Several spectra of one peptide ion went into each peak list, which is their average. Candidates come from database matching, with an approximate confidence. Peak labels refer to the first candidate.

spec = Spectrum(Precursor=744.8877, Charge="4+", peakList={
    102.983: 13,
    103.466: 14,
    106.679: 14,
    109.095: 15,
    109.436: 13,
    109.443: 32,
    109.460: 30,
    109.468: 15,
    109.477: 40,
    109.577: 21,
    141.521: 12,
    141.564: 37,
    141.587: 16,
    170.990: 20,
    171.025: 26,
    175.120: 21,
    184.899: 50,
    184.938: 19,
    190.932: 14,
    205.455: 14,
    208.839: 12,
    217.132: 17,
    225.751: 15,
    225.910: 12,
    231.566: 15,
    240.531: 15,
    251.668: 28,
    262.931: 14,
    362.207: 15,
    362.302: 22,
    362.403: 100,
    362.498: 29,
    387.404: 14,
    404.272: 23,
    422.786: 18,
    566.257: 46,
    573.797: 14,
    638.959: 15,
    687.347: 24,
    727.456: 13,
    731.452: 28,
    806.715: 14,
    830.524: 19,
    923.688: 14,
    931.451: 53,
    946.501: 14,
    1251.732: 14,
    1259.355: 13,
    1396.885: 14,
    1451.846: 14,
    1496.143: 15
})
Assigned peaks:
* 175.120 = y1
* 404.272 = b1
* 687.347 = y7
* 731.452 = b4
* 830.524 = b5
* 931.451 = y9
Best candidate: [+304.2054]-VVEVVSGDC[+57.0215]LIVADDAVPFGSPAAER (about even)

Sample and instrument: Organism: Arabidopsis thaliana. The technique used to fragment the peptides was HCD.